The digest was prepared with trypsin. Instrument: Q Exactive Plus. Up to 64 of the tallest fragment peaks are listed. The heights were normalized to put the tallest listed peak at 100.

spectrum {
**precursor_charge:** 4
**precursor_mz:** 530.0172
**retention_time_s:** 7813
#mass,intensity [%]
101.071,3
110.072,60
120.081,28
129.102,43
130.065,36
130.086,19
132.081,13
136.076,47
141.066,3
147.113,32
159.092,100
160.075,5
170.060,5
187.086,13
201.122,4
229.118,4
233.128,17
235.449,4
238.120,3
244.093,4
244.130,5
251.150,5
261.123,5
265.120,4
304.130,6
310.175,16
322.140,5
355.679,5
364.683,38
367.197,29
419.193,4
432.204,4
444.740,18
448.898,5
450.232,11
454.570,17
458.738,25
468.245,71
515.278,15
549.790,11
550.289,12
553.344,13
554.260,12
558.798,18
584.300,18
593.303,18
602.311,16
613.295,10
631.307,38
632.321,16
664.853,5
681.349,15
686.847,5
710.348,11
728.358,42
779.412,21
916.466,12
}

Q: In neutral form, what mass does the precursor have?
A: Taking the proton mass 1.00728 off the m/z and then multiplying by 4 gives 2116.040 Da.

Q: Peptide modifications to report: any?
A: No reportable modification.

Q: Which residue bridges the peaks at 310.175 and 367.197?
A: Observed difference: 57.022. Matching residue: glycine (G). Residue mass: 57.021.

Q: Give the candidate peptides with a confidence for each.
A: KDQLFFHLSSWPYTGYK
Chance of being right: 0.99

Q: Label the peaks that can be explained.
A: 101.07 imm. Q; 110.07 imm. H; 120.08 imm. F; 129.10 y1-H2O; 130.09 y1-NH3; 136.08 imm. Y; 147.11 y1; 159.09 imm. W; 201.12 internal LS; 233.13 internal PY-CO; 244.09 internal DQ; 244.13 b2; 251.15 internal HL; 261.12 internal PY; 265.12 internal YT; 304.13 internal YTG-H2O; 310.18 y2; 322.14 internal YTG; 355.68 y6-H2O(2+); 364.68 y6(2+); 367.20 y3; 419.19 internal PYTG; 432.20 internal FFH; 450.23 y4-H2O; 458.74 b7(2+); 468.25 y4; 515.28 b8(2+); 549.79 b9-H2O(2+); 550.29 b9-H2O(2+) 13C; 558.80 b9(2+); 593.30 b10-H2O(2+); 602.31 b10(2+); 613.30 y5-H2O; 631.31 y5; 710.35 y6-H2O; 728.36 y6; 779.41 b6; 916.47 b7

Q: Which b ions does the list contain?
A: b2, b6, b7, b8, b9 and b10.